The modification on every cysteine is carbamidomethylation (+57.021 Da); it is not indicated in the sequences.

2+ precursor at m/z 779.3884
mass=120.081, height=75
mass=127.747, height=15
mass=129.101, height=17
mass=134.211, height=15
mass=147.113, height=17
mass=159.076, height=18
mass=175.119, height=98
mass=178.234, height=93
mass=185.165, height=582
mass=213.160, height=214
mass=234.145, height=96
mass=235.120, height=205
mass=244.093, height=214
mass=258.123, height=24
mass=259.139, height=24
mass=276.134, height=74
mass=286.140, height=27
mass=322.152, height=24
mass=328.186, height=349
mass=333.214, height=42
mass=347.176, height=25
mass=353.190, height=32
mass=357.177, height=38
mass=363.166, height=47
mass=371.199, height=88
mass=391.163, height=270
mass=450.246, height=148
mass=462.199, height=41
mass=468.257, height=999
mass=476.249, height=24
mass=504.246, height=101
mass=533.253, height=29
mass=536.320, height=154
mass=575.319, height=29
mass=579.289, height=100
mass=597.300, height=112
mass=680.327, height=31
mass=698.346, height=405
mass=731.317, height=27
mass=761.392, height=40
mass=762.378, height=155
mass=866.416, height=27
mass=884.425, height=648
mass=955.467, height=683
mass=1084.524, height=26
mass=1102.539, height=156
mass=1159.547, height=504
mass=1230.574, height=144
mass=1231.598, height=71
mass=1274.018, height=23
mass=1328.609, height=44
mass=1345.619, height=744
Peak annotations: y1 (147.113), y2 (234.145), y3 (371.199), y4 (468.257), y5 (597.300), y6 (698.346), y7 (884.425), y8 (955.467), y9 (1102.539), y10 (1159.547), y12 (1345.619), b2 (213.160), b3 (328.186), y1-H2O (129.101), y3-H2O (353.190), y4-H2O (450.246), y5-H2O (579.289), y7-H2O (866.416), y9-H2O (1084.524), a2 (185.165), int(PH) (235.120), int(DAG) (244.093), int(AW) (258.123), int(AGF) (276.134), int(VDA) (286.140), int(PHS) (322.152), int(DAGF) (391.163), imm(F) (120.081)
Hits: {"LVDAGFAWTEPHSK": "very strong, 99%"}
PTMs: none
Calculated monoisotopic mass: 1556.7623 Da
Cleavages seen: 12 of 13
Residues whose order the peaks leave open: L1-V2

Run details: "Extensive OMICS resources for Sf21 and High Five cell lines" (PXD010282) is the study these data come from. The study's record names Spodoptera frugiperda and Trichoplusia ni. Sample details: strain: High Five; material: cells; extract: tryptic peptides, high pH reversed-phase prefractionated; method: MaxQuant Andromeda peak list, HCD FTMS. Digested with trypsin. Multiply charged fragments may be listed at their singly charged m/z, since the data were charge-deconvoluted.